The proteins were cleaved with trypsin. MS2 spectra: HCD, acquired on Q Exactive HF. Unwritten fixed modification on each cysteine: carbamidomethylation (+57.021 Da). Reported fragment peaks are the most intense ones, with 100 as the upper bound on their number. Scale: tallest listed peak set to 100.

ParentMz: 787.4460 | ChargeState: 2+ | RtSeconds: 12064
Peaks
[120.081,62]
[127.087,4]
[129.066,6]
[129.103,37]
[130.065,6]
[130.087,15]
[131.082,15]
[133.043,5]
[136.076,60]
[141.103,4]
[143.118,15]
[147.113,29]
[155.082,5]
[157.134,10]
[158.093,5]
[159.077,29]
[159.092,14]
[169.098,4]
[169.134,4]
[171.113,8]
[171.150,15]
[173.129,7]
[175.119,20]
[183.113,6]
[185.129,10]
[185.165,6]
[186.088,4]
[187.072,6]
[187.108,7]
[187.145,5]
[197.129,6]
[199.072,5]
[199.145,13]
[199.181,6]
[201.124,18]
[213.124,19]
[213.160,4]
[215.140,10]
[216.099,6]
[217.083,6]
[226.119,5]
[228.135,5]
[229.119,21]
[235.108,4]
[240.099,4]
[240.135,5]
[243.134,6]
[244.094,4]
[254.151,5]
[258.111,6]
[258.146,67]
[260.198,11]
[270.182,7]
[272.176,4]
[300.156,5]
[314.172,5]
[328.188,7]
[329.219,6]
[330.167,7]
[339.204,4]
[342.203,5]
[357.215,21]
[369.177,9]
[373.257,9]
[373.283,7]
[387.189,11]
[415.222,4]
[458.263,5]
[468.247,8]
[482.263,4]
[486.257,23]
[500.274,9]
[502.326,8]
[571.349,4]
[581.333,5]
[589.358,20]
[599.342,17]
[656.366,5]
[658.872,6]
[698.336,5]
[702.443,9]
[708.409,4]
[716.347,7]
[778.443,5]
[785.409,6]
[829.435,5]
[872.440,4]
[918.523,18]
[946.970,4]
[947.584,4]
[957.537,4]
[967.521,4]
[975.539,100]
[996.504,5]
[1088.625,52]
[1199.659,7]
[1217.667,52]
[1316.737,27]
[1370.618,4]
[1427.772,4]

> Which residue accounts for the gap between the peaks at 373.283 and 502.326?
The gap is 129.043, which matches glutamate (E), residue mass 129.043.

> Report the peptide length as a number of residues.
It has 15 residues.

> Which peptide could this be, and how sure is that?
1. SAVVELGESISELIK (confident)

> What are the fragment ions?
{"y1": 147.113, "y2": 260.198, "y3": 373.283, "y4": 502.326, "y5": 589.358, "y6": 702.443, "y8": 918.523, "y9": 975.539, "y10": 1088.625, "y11": 1217.667, "y12": 1316.737, "y12++": 658.872, "y13++": 708.409, "b2": 159.077, "b3": 258.146, "b4": 357.215, "b5": 486.257, "b6": 599.342, "b7": 656.366, "b8": 785.409, "b9": 872.440, "b14": 1427.772, "y1-H2O": 129.103, "y1-NH3": 130.087, "y5-H2O": 571.349, "y9-H2O": 957.537, "y11-H2O": 1199.659, "b3-H2O": 240.135, "b4-H2O": 339.204, "b5-H2O": 468.247, "b6-H2O": 581.333, "b10-H2O": 967.521, "a2": 131.082, "a4": 329.219, "a5": 458.263, "parent-H2O++": 778.443, "int AV-CO": 143.118, "int AV": 171.113, "int VV-CO": 171.150, "int SI-CO": 173.129, "int SI-H2O": 183.113, "int GE": 187.072, "int ES-H2O": 199.072, "int VV": 199.145, "int SI": 201.124, "int EL-CO": 215.140, "int ES": 217.083, "int VE": 229.119, "int EL": 243.134, "int AVV": 270.182, "int ELG": 300.156, "int VVE": 328.188, "int ESI": 330.167, "int VEL": 342.203, "int LGES": 387.189}

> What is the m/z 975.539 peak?
The ion observed at m/z 975.539 is y9. It represents the last 9 residues (GESISELIK), charge 1+.